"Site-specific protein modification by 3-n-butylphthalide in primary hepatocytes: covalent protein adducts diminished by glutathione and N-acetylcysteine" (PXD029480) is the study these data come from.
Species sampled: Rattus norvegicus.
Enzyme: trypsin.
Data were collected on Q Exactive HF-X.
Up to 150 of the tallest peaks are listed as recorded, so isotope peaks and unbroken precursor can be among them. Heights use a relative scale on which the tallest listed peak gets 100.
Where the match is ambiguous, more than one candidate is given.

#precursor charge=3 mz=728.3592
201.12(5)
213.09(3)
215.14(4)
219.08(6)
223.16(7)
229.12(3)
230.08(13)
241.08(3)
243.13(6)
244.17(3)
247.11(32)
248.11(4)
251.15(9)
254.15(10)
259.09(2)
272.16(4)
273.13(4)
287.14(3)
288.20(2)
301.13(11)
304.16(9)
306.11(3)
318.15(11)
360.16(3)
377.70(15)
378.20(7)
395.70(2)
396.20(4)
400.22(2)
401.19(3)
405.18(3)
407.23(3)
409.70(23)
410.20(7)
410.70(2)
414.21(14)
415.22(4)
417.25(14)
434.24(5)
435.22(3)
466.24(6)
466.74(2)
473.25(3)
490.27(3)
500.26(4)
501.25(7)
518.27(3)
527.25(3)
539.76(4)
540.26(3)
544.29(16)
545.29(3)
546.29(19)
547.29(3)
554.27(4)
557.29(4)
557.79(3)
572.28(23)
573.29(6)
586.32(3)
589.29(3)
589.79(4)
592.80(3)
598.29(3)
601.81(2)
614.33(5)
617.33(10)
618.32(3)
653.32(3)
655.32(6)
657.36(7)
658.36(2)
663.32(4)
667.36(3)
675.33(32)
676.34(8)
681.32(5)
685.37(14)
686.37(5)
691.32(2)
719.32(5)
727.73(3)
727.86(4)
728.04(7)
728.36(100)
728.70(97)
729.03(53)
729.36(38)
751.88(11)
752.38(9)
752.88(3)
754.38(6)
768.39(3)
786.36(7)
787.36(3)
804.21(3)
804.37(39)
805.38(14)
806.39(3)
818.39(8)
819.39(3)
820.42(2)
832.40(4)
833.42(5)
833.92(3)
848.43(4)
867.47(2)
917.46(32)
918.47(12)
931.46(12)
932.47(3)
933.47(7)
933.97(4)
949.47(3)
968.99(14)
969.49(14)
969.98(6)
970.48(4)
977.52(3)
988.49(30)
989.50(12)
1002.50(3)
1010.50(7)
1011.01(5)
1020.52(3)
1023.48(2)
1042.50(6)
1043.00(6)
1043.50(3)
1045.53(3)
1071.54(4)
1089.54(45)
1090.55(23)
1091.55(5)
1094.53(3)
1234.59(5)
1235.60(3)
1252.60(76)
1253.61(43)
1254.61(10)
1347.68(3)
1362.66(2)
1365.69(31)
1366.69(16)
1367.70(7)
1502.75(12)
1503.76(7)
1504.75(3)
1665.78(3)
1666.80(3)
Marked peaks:
304.16 → y2
417.25 → y3
546.29 → y4
675.33 → y5
804.37 → y6
917.46 → y7
988.49 → y8
1089.54 → y9
1252.60 → y10
1365.69 → y11
1502.75 → y12
751.88 → y12(2+)
1665.78 → y13
833.42 → y13(2+)
933.47 → y15(2+)
968.99 → y16(2+)
1042.50 → y17(2+)
247.11 → b2
318.15 → b3
405.18 → b4
518.27 → b5
681.32 → b6
818.39 → b7
409.70 → b7(2+)
931.46 → b8
466.24 → b8(2+)
1094.53 → b9
598.29 → b10(2+)
287.14 → y2-17
400.22 → y3-17
786.36 → y6-18
1071.54 → y9-18
1234.59 → y10-18
1347.68 → y11-18
1010.50 → y17-64(2+)
254.15 → b3-64
500.26 → b5-18
617.33 → b6-64
663.32 → b6-18
867.47 → b8-64
589.29 → b10-18(2+)
490.27 → a5
728.36 → precursor(3+)
219.08 → internal M(ox)A
241.08 → internal EE-18
251.15 → internal HI
259.09 → internal EE
272.16 → internal ASL
301.13 → internal YH
306.11 → internal M(ox)AS
378.20 → internal IYT
415.22 → internal TALE
410.20 → b7(2+) M+1
410.70 → b7(2+) M+2
466.74 → b8(2+) M+1
547.29 → y4 M+1
589.79 → b10-18(2+) M+1
728.70 → precursor(3+) M+1
729.03 → precursor(3+) M+2
729.36 → precursor(3+) M+3
752.38 → y12(2+) M+1
752.88 → y12(2+) M+2
787.36 → y6-18 M+1
805.38 → y6 M+1
806.39 → y6 M+2
819.39 → b7 M+1
833.92 → y13(2+) M+1
918.47 → y7 M+1
932.47 → b8 M+1
933.97 → y15(2+) M+1
969.49 → y16(2+) M+1
989.50 → y8 M+1
1011.01 → y17-64(2+) M+1
1043.00 → y17(2+) M+1
1043.50 → y17(2+) M+2
1090.55 → y9 M+1
1091.55 → y9 M+2
1235.60 → y10-18 M+1
1253.61 → y10 M+1
1254.61 → y10 M+2
1366.69 → y11 M+1
1367.70 → y11 M+2
1503.76 → y12 M+1
Peptide call: VM(ox)ASLYHIYTALEEEIER (0.99)
PTMs: oxidation on M2
Molecular formula: C97H151N23O32S
Mass error: -2.7 ppm
Organism: Rattus norvegicus
Observed mass: 2182.056 Da
Peptide ends: one end was not made by the enzyme
Residues the ladder does not order: E17-R18